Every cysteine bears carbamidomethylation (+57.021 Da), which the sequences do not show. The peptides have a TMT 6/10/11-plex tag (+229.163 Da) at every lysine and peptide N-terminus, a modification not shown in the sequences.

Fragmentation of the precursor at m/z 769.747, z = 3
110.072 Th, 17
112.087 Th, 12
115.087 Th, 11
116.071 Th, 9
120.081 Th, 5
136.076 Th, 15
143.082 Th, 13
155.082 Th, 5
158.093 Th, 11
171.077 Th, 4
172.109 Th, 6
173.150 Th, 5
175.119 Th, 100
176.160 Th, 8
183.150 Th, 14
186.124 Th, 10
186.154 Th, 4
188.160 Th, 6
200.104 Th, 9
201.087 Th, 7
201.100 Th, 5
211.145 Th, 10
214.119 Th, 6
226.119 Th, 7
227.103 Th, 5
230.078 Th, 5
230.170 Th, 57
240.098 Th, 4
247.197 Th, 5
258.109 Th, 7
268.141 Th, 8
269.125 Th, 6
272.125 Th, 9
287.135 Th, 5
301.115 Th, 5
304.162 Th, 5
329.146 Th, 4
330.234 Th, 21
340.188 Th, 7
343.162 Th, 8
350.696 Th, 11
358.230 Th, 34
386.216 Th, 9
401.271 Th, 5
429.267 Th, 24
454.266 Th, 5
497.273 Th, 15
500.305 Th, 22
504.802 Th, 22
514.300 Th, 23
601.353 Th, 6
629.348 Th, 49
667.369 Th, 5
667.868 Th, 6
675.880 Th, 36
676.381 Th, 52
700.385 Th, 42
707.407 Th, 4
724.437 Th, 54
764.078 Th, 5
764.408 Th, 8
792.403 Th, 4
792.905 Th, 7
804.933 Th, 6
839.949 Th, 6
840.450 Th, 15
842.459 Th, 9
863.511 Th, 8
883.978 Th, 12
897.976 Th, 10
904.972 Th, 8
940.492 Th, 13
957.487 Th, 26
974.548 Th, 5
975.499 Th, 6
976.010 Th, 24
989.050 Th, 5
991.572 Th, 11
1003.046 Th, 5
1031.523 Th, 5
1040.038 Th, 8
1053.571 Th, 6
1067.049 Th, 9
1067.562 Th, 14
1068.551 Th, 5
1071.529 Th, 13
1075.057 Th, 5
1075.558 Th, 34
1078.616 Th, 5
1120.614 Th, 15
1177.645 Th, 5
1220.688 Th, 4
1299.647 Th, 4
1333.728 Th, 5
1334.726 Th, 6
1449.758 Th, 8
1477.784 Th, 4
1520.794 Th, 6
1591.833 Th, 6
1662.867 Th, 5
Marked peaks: 175.12 (y1 +R) | 304.16 (y2 +E) | 514.30 (y4 +PL) | 724.44 (y6 +PL) | 504.80 (y8^2+ +QR) | 675.88 (y11^2+ +NVE) | 839.95 (y15^2+) | 975.50 (y18^2+ +AAE) | 358.23 (b1 +Q) | 429.27 (b2 +A) | 500.31 (b3 +A) | 629.35 (b4 +E) | 700.39 (b5 +A) | 842.46 (b7 +AA) | 957.49 (b8 +D) | 1071.53 (b9 +N) | 1299.65 (b11 +VE) | 792.40 (b13^2+ +QR) | 158.09 (y1-NH3) | 287.14 (y2-NH3) | 497.27 (y4-NH3) | 707.41 (y6-NH3) | 863.51 (y7-NH3) | 991.57 (y8-NH3) | 1120.61 (y9-NH3) | 1333.73 (y11-NH3) | 667.37 (y11-NH3^2+) | 330.23 (a1) | 401.27 (a2) | 601.35 (a4) | 764.08 (prec-NH3^3+) | 115.09 (int(AA-CO)) | 143.08 (int(AA)) | 183.15 (int(PL-CO)) | 186.12 (int(NV-CO)) | 201.09 (int(AE)) | 211.15 (int(PL)) | 214.12 (int(NV)) | 230.08 (int(DN)) | 240.10 (int(EQ-H2O)) | 258.11 (int(EQ)) | 272.13 (int(AAE)) | 301.12 (int(ADN)) | 329.15 (int(DNV)) | 340.19 (int(PLE)) | 343.16 (int(NVE)) | 112.09 (Imm-R-NH3) | 230.17 (tag ion) | 667.87 (y11-NH3^2+ isotope) | 676.38 (y11^2+ isotope) | 764.41 (prec-NH3^3+ isotope) | 792.91 (b13^2+ isotope) | 1334.73 (y11-NH3 isotope)
Likeliest peptide: QAAEAAADNVEQRPLPLER
Match confidence: 0.99
Other contenders: none found
Modifications: only the fixed ones
Elemental formula: C95[13C]4H164N29[15N]O33
Matched intensity: 69%
Cleavages seen: 13 of 18
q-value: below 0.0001
Protein's organism: Drosophila melanogaster
Residues the ladder does not order: V10-E11, Q12-R13, P14-L15, P16-L17

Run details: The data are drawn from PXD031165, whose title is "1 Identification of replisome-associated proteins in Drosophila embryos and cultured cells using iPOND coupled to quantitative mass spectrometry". Organism of origin: Drosophila melanogaster. Recorded for this sample: extract: iPOND streptavidin pull-down of EdU-labelled nascent chromatin; multiplexed conditions: EdU pulse and thymidine chase replicates. Protein cleavage by trypsin. For these spectra the fragmentation method was HCD.